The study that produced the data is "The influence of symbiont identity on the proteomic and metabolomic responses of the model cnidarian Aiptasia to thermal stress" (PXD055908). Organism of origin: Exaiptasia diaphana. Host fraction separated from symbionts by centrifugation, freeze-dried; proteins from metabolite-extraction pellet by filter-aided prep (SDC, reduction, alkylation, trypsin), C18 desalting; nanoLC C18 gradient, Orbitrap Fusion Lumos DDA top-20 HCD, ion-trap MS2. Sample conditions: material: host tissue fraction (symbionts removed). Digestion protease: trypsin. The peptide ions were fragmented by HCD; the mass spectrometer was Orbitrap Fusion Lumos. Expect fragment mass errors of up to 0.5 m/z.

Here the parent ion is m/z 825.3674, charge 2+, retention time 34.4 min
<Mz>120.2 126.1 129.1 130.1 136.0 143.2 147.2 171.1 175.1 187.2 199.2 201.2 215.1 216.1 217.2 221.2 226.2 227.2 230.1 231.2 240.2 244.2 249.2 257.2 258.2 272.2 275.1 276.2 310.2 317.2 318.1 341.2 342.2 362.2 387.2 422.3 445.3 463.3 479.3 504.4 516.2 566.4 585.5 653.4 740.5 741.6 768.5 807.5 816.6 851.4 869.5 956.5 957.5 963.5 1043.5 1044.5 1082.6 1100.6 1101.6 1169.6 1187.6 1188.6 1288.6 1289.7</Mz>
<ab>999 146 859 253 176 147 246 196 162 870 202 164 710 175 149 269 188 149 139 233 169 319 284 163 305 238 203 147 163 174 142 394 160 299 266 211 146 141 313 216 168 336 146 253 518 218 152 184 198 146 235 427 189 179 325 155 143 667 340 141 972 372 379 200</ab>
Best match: DVFTSGSSESSSGFQK (confidence 99%)
Formula: C69H104N18O29 | Share of listed intensity explained: 64% | Bonds covered: 14 of 15 | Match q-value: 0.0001 | Taxon: Exaiptasia diaphana
Assignments: 120.2 imm F; 1187.6 y12; 187.2 a2; 129.1 y1-H2O; 215.1 b2; 1100.6 y11; 740.5 y7; 956.5 y9; 1288.6 y13; 1188.6 y12 isotope; 1101.6 y11 isotope; 566.4 y5; 1043.5 y10; 479.3 y4; 258.2 y2-NH3; 362.2 b3; 653.4 y6; 147.2 y1; 869.5 y8; 741.6 y7 isotope; 422.3 y3; 275.1 y2; 1289.7 y13 isotope; 816.6 precursor-H2O++; 957.5 y9 isotope; 257.2 y2-H2O; 1044.5 y10 isotope; 445.3 b4-H2O; 1082.6 y11-H2O; 463.3 b4